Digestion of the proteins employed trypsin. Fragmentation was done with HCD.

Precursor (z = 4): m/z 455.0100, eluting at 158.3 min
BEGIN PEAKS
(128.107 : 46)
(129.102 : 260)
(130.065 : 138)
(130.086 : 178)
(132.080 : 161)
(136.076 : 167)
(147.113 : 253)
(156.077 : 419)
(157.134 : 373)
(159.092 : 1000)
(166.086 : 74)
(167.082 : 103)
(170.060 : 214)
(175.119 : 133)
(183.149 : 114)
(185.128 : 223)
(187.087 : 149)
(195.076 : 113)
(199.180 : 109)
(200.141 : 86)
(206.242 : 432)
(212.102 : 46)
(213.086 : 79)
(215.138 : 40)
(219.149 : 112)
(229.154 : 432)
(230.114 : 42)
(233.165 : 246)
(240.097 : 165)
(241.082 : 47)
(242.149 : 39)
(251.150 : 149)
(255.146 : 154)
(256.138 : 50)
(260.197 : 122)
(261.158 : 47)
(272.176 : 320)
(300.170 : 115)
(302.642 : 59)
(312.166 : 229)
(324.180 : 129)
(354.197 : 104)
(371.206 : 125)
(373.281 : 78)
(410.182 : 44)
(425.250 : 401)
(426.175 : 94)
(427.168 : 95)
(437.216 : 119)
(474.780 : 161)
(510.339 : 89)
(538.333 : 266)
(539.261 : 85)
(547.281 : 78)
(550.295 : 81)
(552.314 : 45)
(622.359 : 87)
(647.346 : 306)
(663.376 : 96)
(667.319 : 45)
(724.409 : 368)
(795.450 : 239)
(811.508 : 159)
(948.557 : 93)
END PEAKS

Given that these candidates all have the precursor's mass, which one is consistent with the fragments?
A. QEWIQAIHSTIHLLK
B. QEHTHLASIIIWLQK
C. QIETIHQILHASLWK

The answer is A, QEWIQAIHSTIHLLK. Tally of matched b and y ions: 8 for A, 1 for B and 3 for C.

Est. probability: 0.99
Fragment assignments: 129.102 [y1-H2O], 130.086 [y1-NH3], 147.113 [y1], 159.092 [immonium W], 230.114 [a2], 240.097 [b2-H2O], 241.082 [b2-NH3], 260.197 [y2], 373.281 [y3], 426.175 [b3-H2O], 427.168 [b3-NH3], 474.780 [y8²⁺], 510.339 [y4], 539.261 [b4-H2O], 547.281 [b9²⁺], 622.359 [y11-NH3²⁺], 667.319 [b5-H2O], 811.508 [y7], 948.557 [y8]